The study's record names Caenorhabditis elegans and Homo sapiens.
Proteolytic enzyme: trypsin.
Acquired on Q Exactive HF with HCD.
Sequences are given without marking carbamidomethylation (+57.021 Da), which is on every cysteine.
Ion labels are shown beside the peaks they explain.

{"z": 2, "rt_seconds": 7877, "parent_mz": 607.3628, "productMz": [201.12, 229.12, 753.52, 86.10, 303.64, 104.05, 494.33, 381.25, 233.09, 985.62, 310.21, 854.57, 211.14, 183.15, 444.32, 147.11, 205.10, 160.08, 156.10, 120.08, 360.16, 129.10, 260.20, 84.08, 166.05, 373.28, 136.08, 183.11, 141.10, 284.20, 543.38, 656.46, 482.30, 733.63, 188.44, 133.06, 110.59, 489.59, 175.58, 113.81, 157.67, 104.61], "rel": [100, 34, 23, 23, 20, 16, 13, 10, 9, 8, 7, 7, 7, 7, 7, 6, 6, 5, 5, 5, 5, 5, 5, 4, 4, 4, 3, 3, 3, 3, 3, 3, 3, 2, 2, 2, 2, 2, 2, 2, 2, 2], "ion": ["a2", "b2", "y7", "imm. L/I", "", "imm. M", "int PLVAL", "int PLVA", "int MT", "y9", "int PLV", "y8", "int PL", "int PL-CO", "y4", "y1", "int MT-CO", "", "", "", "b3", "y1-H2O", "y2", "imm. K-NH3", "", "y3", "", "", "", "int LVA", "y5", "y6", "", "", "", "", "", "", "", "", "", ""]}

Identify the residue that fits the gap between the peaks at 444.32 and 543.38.
With a residue mass of 99.07, valine (V) matches the gap of 99.06.

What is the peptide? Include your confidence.
* DIMTPLVALLK, high, 99%

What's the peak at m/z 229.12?
The peak at m/z 229.12 is assigned to b2, which represents the first 2 residues (DI), charge 1+.

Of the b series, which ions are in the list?
b2 and b3.

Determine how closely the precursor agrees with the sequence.
Referenced to the computed m/z of 607.3649, the error is -3.4 ppm.